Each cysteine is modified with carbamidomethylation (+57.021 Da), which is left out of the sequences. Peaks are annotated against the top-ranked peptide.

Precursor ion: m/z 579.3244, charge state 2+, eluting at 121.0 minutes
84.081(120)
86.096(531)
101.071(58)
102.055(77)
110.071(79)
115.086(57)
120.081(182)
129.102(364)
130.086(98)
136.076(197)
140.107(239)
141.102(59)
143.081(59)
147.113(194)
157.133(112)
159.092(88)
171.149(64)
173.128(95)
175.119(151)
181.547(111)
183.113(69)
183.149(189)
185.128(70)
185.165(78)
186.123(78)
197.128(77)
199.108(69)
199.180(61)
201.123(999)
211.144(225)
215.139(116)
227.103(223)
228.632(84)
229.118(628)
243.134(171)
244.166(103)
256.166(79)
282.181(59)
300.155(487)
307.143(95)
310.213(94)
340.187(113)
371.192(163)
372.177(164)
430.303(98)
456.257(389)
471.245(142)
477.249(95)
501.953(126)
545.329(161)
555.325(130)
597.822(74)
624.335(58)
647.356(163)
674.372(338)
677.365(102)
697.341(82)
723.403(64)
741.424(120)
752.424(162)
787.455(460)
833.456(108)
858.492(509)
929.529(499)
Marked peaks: 84.081 K-NH3 immonium; 86.096 L/I immonium; 102.055 E immonium; 115.086 internal AA-CO; 129.102 y1-H2O; 130.086 y1-NH3; 143.081 internal AA; 147.113 y1; 157.133 internal LA-CO; 185.128 internal LA; 201.123 a2; 215.139 internal LE-CO; 229.118 b2; 243.134 internal LE; 256.166 internal LAA; 300.155 b3; 371.192 b4; 430.303 y3; 545.329 y4; 674.372 y5; 787.455 y6; 858.492 y7; 929.529 y8
Likeliest peptide: DLAALEDK(prop)VK
P(correct): 90%
Close rivals: none
Modified residues: propionylation on K8 | Backbone bonds with an ion: 7 of 9 | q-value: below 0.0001 | From protein: Spectrin alpha chain, non-erythrocytic 1 (SPTAN1, Q13813) | Protein's organism: Homo sapiens | Residues whose order the peaks leave open: D1-L2, K8-V9

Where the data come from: Species listed for the study: Escherichia coli and Homo sapiens. Experimental condition: strain: A549; material: cells; treatment: no fixation; dose: 1 mM labeling reagent; time: 30 min labeling; medium: Ham's F-12K with 10% FBS. Digestion of the proteins employed trypsin. Fragmentation was carried out by HCD, with Orbitrap Eclipse as the instrument.